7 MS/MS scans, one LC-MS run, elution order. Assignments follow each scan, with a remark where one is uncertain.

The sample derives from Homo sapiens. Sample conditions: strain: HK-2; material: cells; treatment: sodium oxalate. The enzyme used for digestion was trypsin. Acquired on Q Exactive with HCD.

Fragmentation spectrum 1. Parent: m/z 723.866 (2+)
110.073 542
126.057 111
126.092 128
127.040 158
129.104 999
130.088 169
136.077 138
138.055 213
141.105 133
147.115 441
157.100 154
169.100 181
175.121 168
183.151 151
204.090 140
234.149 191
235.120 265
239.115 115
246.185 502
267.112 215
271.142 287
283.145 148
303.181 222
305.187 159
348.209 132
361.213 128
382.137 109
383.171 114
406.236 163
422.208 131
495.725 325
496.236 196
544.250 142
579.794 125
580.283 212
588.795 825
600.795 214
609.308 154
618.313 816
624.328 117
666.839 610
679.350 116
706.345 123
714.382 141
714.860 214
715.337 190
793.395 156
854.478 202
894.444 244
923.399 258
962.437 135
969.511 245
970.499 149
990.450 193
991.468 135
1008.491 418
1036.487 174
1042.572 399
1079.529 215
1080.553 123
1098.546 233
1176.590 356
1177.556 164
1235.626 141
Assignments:
- y1, 147.115
- y2, 234.149
- y3, 305.187
- y4, 406.236
- y6, 679.350
- y7, 793.395
- y8, 894.444
- y9, 1008.491
- y10, 1079.529
- y11, 1176.590
- y11^2+, 588.795
- b2, 157.100
- b3, 271.142
- y1-NH3, 130.088
- y9-NH3, 991.468
- y9-NH3^2+, 496.236
- y11-H2O^2+, 579.794
- y11-NH3^2+, 580.283
- b5-NH3, 422.208
- a2, 129.104
- precursor-H2O^2+, 714.860
- precursor-NH3^2+, 715.337
- NPA internal, 283.145
Proposed peptides: {"VGNPANTNC(cam)LTASK": "almost certain, 99%"}
Source protein: Malate dehydrogenase, cytoplasmic (MDH1, P40925) | Protein's organism: Homo sapiens | Neutral mass: 1445.717 Da | Peptide ends: one end was not made by the enzyme

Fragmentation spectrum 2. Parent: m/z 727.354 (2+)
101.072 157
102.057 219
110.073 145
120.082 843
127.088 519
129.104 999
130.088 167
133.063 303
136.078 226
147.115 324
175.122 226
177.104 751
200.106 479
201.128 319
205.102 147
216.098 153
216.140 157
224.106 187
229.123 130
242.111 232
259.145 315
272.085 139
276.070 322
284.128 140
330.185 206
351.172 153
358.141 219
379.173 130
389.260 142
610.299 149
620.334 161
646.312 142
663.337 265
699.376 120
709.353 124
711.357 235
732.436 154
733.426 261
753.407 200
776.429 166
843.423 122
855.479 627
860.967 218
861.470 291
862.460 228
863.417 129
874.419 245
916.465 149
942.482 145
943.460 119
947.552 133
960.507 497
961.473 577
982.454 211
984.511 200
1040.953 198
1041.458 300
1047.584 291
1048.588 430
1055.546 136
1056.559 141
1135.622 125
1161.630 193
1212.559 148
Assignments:
- y1, 147.115
- y9, 982.454
- y11, 1212.559
- y1-H2O, 129.104
- y1-NH3, 130.088
- a2, 101.072
- immonium E, 102.057
Proposed peptides: {"AGITETEWTSGSSK": "less likely, 35%", "APC(cam)AHGGSC(cam)RPRK": "less likely, 15%"}
Different peptides fit this precursor.
Neutral mass: 1452.693 Da

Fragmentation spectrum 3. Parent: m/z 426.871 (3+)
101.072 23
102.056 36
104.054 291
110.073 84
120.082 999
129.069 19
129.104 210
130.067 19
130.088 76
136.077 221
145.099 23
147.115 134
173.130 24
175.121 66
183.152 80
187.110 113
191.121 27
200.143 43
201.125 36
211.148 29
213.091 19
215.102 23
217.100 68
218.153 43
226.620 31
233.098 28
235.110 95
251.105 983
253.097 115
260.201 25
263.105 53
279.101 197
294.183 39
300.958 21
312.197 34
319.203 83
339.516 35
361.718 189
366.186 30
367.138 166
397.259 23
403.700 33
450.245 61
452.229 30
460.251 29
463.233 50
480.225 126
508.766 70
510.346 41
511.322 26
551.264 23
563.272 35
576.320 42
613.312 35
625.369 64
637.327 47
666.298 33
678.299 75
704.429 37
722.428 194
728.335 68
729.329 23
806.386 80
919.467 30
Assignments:
- y1, 147.115
- y2, 218.153
- y3, 319.203
- y4, 450.245
- y5, 613.312
- y6, 728.335
- b2, 253.097
- b3, 367.138
- b4, 480.225
- b5, 551.264
- b6, 666.298
- y1-H2O, 129.104
- y1-NH3, 130.088
- y2-H2O, 200.143
- y2-NH3, 201.125
- a4, 452.229
- immonium M, 104.054
- immonium H, 110.073
- immonium Y, 136.077
Proposed peptides: {"DHNIADYMTAK": "almost certain, 99%"}
Source protein: Pre-mRNA-processing-splicing factor 8 (PRPF8, Q6P2Q9) | Protein's organism: Homo sapiens | Neutral mass: 1277.591 Da | Peptide ends: one end was not made by the enzyme

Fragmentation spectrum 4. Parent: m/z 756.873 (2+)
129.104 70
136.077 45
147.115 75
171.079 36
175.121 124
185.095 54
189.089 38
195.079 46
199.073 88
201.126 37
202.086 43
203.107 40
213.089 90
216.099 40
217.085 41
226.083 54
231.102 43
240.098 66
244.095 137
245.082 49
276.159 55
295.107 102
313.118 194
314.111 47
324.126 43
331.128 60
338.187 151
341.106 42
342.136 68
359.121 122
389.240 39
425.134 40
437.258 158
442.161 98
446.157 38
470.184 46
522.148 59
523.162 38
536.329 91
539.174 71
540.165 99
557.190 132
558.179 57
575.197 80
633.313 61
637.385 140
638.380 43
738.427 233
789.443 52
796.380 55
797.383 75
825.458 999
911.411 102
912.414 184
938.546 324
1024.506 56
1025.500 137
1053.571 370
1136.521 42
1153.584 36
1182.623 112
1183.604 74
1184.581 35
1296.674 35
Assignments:
- y1, 175.121
- y2, 338.187
- y3, 437.258
- y4, 536.329
- y5, 637.385
- y6, 738.427
- y7, 825.458
- y8, 938.546
- y9, 1053.571
- y10, 1182.623
- y11, 1296.674
- b2, 217.085
- b3, 331.128
- b5, 575.197
- b2-H2O, 199.073
- b3-H2O, 313.118
- b4-H2O, 442.161
- b5-H2O, 557.190
- b5-NH3, 558.179
- a2, 189.089
- TT-H2O internal, 185.095
- IS internal, 201.126
- SN internal, 202.086
- TT internal, 203.107
- NE-CO internal, 216.099
- NE-H2O internal, 226.083
- NE internal, 244.095
- ED internal, 245.082
- SNED internal, 446.157
- immonium Y, 136.077
Proposed peptides: {"ESNEDISTTVVYR": "almost certain, 99%"}
Source protein: Isoform 3 of Glutaminase kidney isoform, mitochondrial (GLS, O94925-3) | Protein's organism: Homo sapiens | Neutral mass: 1511.731 Da | Peptide ends: one end was not made by the enzyme

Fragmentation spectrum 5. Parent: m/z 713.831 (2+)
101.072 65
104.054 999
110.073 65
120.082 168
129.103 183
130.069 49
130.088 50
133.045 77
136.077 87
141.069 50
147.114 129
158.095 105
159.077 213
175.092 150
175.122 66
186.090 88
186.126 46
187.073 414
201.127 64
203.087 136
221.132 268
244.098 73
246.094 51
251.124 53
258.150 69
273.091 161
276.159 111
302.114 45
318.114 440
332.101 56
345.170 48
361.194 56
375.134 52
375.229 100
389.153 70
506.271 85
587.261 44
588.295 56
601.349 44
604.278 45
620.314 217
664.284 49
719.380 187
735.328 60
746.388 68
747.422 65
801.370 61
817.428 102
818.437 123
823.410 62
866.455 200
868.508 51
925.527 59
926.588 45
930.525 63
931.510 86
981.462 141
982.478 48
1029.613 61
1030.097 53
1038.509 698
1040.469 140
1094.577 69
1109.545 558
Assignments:
- y1, 147.114
- y2, 276.159
- y3, 375.229
- y4, 506.271
- y5, 620.314
- y6, 719.380
- y7, 866.455
- y9, 1038.509
- y10, 1109.545
- b2, 187.073
- b3, 318.114
- b4, 389.153
- y1-H2O, 129.103
- y1-NH3, 130.088
- y2-H2O, 258.150
- a2, 159.077
- AM-CO internal, 175.092
- AM internal, 203.087
- AGD internal, 244.098
- NM internal, 246.094
- FVN internal, 361.194
- immonium M, 104.054
- immonium F, 120.082
Proposed peptides: {"DAMAGDFVNMVEK": "almost certain, 99%"}
Source protein: 60 kDa heat shock protein, mitochondrial (HSPD1, P10809) | Protein's organism: Homo sapiens | Neutral mass: 1425.647 Da | Peptide ends: one end was not made by the enzyme

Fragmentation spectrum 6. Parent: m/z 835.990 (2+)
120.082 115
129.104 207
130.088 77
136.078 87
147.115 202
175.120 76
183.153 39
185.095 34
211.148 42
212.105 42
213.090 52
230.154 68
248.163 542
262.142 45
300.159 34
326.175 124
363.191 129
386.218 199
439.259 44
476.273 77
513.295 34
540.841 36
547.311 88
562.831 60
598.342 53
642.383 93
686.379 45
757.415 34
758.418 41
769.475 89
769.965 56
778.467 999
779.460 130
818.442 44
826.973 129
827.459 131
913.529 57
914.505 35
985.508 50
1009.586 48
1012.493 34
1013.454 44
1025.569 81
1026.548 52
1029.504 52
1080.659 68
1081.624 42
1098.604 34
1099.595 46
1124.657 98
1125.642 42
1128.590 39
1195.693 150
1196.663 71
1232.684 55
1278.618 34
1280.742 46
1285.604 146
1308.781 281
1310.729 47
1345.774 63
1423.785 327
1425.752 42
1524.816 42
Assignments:
- y1, 147.115
- y2, 248.163
- y3, 363.191
- y4, 476.273
- y5, 547.311
- y9, 913.529
- y11, 1232.684
- y12, 1345.774
- y14^2+, 778.467
- b2, 213.090
- b3, 326.175
- b4, 439.259
- b6, 758.418
- b9, 1025.569
- b9^2+, 513.295
- b10, 1124.657
- b10^2+, 562.831
- b11, 1195.693
- b11^2+, 598.342
- b12, 1308.781
- b13, 1423.785
- b14, 1524.816
- y1-H2O, 129.104
- y1-NH3, 130.088
- y2-H2O, 230.154
- y14-NH3^2+, 769.965
- a2, 185.095
- precursor-H2O^2+, 826.973
- precursor-NH3^2+, 827.459
- ALD internal, 300.159
- immonium Y, 136.078
Proposed peptides: {"DPILYRPVAVALDTK": "almost certain, 99%"}
Source protein: Pyruvate kinase PKM (PKM, P14618) | Protein's organism: Homo sapiens | Neutral mass: 1669.965 Da | Peptide ends: one end was not made by the enzyme

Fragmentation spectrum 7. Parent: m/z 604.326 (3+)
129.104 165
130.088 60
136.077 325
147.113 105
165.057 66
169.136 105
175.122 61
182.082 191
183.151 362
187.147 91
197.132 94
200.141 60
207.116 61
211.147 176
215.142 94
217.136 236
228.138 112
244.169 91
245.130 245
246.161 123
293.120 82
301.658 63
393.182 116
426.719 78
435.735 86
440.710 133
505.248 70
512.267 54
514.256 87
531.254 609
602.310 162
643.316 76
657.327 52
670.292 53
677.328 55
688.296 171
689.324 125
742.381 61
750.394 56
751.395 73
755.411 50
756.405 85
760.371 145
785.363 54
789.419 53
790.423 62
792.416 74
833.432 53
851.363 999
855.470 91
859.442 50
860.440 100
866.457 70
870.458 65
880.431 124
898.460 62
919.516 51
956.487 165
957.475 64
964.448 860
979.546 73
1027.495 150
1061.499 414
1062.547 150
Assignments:
- y1, 175.122
- y2, 246.161
- y5, 505.248
- y6^2+, 301.658
- y7, 689.324
- y8, 760.371
- y9, 859.442
- y10, 956.487
- b2, 211.147
- b6, 657.327
- b7, 756.405
- b8, 855.470
- a2, 183.151
Proposed peptides: {"IPDSPFVVPVASPSGDAR": "highly likely, 90%"}
Source protein: Filamin-A (FLNA, P21333) | Protein's organism: Homo sapiens | Neutral mass: 1809.956 Da | Peptide ends: one end was not made by the enzyme